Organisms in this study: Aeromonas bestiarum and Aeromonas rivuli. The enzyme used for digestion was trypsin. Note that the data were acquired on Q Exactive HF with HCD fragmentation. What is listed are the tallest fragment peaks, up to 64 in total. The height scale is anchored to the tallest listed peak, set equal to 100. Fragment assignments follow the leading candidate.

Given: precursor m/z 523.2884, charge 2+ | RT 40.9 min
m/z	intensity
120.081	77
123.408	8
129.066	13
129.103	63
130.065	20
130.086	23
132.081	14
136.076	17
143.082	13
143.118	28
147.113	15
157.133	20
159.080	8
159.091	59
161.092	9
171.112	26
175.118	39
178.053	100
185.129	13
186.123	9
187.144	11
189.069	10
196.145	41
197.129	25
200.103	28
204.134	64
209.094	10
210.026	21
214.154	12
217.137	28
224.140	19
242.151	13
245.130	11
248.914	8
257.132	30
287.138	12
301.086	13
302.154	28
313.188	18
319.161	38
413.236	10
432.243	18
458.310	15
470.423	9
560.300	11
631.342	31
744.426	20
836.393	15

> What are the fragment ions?
147.11 -> y1 +K | 204.13 -> y2 +G | 319.16 -> y3 +D | 432.24 -> y4 +L | 560.30 -> y5 +Q | 631.34 -> y6 +A | 744.43 -> y7 +L | 171.11 -> b2 +LG | 302.15 -> b3 +M | 129.10 -> y1-H2O | 130.09 -> y1-NH3 | 186.12 -> y2-H2O | 143.12 -> a2 | 313.19 -> internal LAQ

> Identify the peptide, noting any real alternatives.
LGMLAQLDGK (prob. 0.99)

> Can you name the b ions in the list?
b2 and b3.